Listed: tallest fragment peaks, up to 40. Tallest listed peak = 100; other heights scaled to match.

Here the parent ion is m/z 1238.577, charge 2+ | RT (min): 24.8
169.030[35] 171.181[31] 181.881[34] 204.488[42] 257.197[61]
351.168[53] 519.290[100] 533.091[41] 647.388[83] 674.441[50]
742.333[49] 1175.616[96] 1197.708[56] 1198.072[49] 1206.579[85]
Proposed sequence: KKFDKPTIVEASC(cam)GEC(cam)QFGM(ox)K
Estimated probability: 60%
Precursor neutral mass: 2475.139 Da
Peaks accounted for: 519.29: b4, 647.39: b5, 257.20: b2, 351.17: y3

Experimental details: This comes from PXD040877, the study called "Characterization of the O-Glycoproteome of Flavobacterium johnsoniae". The sample was prepared from Flavobacterium johnsoniae UW101. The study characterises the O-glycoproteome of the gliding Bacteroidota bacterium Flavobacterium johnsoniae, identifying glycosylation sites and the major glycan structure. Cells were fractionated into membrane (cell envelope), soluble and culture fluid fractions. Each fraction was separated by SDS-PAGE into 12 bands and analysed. Digestion: trypsin. Data acquired on Orbitrap Fusion Lumos.